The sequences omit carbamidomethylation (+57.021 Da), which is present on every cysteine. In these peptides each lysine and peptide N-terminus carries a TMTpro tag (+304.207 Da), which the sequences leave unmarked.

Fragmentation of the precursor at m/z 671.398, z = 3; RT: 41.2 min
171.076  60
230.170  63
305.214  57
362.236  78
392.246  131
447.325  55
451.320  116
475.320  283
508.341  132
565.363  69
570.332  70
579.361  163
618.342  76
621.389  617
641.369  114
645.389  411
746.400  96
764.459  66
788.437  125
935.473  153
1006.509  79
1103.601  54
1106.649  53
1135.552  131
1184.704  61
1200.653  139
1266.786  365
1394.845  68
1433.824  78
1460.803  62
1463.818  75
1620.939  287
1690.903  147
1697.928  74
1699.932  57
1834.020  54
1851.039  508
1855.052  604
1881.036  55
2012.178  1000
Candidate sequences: {"SPEQPGTKPPLPR": 0.90}
Modifications: only the fixed ones; Elemental formula: C78[13C]14H152N20[15N]4O25; Calculated monoisotopic mass: 2011.1712 Da; Bond coverage: 4 of 12; Observed mass: 2011.172 Da
Labelled peaks:
305.214  tag ion
392.246  b1
579.361  y5
618.342  b3
746.400  b4
1266.786  y9
1394.845  y10
1433.824  b8
1620.939  y12
2012.178  prec

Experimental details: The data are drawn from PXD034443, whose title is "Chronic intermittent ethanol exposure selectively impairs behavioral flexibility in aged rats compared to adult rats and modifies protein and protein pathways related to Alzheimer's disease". The sample under study is from Rattus norvegicus. Recorded for this sample: material: hippocampus; time: aged (70 weeks old at start); tmt mix: ethanol gavage and water gavage rats; fraction: 4. Protein cleavage by trypsin. Note that the instrument was Q Exactive HF.